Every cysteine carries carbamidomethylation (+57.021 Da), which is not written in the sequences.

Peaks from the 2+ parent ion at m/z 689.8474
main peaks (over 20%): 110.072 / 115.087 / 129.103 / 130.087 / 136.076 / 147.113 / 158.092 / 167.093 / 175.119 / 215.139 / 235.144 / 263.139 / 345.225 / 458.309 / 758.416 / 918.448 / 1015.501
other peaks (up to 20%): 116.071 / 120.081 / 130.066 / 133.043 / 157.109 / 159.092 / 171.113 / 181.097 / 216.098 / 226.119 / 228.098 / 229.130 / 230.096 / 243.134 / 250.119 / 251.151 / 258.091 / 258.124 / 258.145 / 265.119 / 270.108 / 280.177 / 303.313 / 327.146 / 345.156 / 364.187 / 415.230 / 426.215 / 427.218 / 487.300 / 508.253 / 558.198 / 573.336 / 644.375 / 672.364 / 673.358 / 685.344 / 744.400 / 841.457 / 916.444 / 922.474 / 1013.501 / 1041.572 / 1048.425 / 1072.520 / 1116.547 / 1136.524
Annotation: y1 = 175.119; y3 = 345.225; y4 = 458.309; y5 = 573.336; y6 = 644.375; y7 = 758.416; y8 = 918.448; y9 = 1015.501; y9^2 = 508.253; y10 = 1116.547; b2 = 263.139; b3 = 364.187; y1-18 = 157.109; y1-17 = 158.092; a2 = 235.144; IG internal = 171.113; PC-28 internal = 230.096; PC internal = 258.091; YT internal = 265.119; PCNAD internal = 558.198; Imm-C(cam) = 133.043; Imm-Y = 136.076
Best hit: VYTPCNADIGLR
Confidence: almost certain
Elemental formula: C59H95N17O19S
Theoretical neutral mass: 1377.6711 Da
From protein: 2',5'-phosphodiesterase 12 (Pde12, Q3TIU4)
Organism: Mus musculus

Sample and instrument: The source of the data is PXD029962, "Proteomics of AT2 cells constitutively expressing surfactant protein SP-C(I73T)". Source organism: Mus musculus. The sample: strain: C57BL/6J; material: isolated lung alveolar type 2 cells; genotype: Sftpc I73T knock-in with Emc3 deletion in AT2 cells (I73T/CreERT;Emc3 flox/flox). Proteins were digested with trypsin. MS instrument: Q Exactive HF | fragmentation: HCD.